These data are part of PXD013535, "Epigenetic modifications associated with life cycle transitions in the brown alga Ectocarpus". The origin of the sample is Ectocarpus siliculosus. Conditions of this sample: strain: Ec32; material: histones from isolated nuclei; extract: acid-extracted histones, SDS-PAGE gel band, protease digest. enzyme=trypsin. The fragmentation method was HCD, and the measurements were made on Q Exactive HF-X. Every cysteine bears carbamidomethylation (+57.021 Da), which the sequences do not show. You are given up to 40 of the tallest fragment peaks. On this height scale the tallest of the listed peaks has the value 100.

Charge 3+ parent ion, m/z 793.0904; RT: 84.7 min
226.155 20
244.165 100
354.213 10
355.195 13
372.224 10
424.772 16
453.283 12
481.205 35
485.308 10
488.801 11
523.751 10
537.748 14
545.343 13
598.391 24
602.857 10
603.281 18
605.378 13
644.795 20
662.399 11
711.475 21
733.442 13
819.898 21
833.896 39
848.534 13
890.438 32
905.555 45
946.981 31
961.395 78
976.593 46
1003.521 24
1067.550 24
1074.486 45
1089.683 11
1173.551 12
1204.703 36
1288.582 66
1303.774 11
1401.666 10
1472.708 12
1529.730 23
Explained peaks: 244.165 [y2 +PK] | 372.224 [y3 +Q] | 485.308 [y4 +L] | 598.391 [y5 +L] | 711.475 [y6 +I] | 848.534 [y7 +H] | 424.772 [y7++] | 905.555 [y8 +G] | 453.283 [y8++] | 976.593 [y9 +A] | 488.801 [y9++] | 1089.683 [y10 +I] | 545.343 [y10++] | 1204.703 [y11 +D] | 602.857 [y11++] | 1303.774 [y12 +V] | 961.395 [b8] | 481.205 [b8++] | 1074.486 [b9 +L] | 537.748 [b9++] | 1173.551 [b10 +V] | 1288.582 [b11 +D] | 644.795 [b11++] | 1401.666 [b12 +I] | 1472.708 [b13 +A] | 1529.730 [b14 +G] | 833.896 [b15++ +H] | 890.438 [b16++ +I] | 946.981 [b17++ +L] | 1003.521 [b18++ +L] | 1067.550 [b19++ +Q] | 226.155 [y2-H2O] | 354.213 [y3-H2O] | 355.195 [y3-NH3]
Candidate: MRSLDENDLVDIAGHILLQPK
Reliability: almost certain, 99%
Lower-ranked matches: -
Modifications: none
Formula: C103H173N29O33S
Theoretical neutral mass: 2376.2471 Da
Mass error: +0.9 ppm
Explained intensity: 91%
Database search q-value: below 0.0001
Protein: Photosystem II extrinsic protein V (psbV, D1J771)
Residues: 128-148
Protein's organism: Ectocarpus siliculosus
Measured neutral mass: 2376.249 Da